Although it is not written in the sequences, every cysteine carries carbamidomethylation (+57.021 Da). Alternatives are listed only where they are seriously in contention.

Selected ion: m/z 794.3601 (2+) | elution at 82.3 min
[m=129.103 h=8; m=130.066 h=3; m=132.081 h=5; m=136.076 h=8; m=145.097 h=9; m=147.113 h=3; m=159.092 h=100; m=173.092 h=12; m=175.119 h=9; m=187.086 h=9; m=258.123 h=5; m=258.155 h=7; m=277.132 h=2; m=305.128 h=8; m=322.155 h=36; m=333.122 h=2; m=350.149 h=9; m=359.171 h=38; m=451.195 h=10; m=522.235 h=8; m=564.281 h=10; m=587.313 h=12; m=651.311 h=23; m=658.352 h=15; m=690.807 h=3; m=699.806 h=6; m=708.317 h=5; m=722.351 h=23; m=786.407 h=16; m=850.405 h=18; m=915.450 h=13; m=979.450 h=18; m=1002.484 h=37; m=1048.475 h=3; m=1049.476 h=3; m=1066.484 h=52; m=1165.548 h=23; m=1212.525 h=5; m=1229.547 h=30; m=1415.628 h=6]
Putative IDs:
- TAWYSEQASLEM[+15.9949]R (prob. 99%)
Modified residues: oxidation on M12 | Molecular formula: C68H102N18O24S | Precursor error: +1.3 ppm | From protein: C-terminal-binding protein 2 (CTBP2, P56545) | Taxon: Homo sapiens | Measured neutral mass: 1586.706 Da | Order taken from the database: T1-A2
Peak assignments: imm Y (136.08) | a2 (145.10) | imm W (159.09) | b2 (173.09) | y1 (175.12) | int. AW (258.12) | y2-CH4SO (258.16) | y2-NH3 (305.13) | y2 (322.16) | int. WY (350.15) | b3 (359.17) | y3 (451.20) | b4 (522.24) | y4 (564.28) | y5-CH4SO (587.31) | y5 (651.31) | y6-CH4SO (658.35) | y11-NH3(2+) (699.81) | y11(2+) (708.32) | y6 (722.35) | y7-CH4SO (786.41) | y7 (850.41) | y8-CH4SO (915.45) | y8 (979.45) | y9-CH4SO (1002.48) | y9-H2O (1048.48) | y9-H2O 13C (1049.48) | y9 (1066.48) | y10-CH4SO (1165.55) | y10-NH3 (1212.53) | y10 (1229.55) | y11 (1415.63)

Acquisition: The sample derives from Homo sapiens. Sample details: strain: LoVo. Fragment ions were generated by HCD.